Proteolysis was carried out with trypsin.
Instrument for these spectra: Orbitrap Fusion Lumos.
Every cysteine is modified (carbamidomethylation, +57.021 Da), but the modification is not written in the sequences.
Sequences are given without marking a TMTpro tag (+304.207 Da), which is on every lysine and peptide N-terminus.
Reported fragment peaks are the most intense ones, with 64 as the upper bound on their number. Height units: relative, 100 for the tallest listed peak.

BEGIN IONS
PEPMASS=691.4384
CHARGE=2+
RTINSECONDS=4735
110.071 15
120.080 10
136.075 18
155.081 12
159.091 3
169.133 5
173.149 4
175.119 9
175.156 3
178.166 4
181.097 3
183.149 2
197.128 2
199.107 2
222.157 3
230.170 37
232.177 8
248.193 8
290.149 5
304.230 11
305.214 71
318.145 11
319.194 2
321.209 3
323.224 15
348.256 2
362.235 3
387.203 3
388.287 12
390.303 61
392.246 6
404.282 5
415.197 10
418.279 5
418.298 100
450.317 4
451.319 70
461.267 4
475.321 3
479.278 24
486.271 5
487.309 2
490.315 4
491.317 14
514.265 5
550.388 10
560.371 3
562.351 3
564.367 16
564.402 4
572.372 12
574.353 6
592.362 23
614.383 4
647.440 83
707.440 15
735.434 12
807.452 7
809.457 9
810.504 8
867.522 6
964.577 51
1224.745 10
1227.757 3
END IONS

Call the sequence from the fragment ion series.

The precursor is at m/z 691.4384, its charge is 2+, and its neutral mass is 1380.862 Da.

The y-ion series, read from the C-terminus, with a start of 19.018 (water plus a proton):
y1 451.319: +432.301 = K(+304.21)
y2 550.388: +99.069 = V
y3 647.440: +97.052 = P
y4 810.504: +163.064 = Y
y5 867.522: +57.018 = G
y6 964.577: +97.055 = P
Step from the final y ion to the whole peptide (MH+): 417.29 = L/I with the terminal +304.21

Series: b; read from: N-terminus; start: a proton (1.007):
b1 418.298: +417.291 = L/I with the terminal +304.21
b3 572.372: +154.074 = a gap that may be G + P (this step gives no order)
b4 735.434: +163.062 = Y
What is left from the last b ion to MH+ less water: 628.42 = a stretch that the mass alone does not identify

The matched sequence, LPGYPVK, has a theoretical mass of 1380.863 Da. The ladders do not distinguish L from I.

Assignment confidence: 99%
Matched peaks:
- imm. Y, 136.075
- internal PG, 155.081
- internal PV-CO, 169.133
- internal PV, 197.128
- cleaved tag, 305.214
- internal PGY, 318.145
- a1+, 390.303
- internal PGYP, 415.197
- b1+, 418.298
- y1+, 451.319
- internal PGYPV, 514.265
- y2+, 550.388
- b3+, 572.372
- y3+, 647.440
- a4+, 707.440
- b4+, 735.434
- y4+, 810.504
- y5+, 867.522
- y6+, 964.577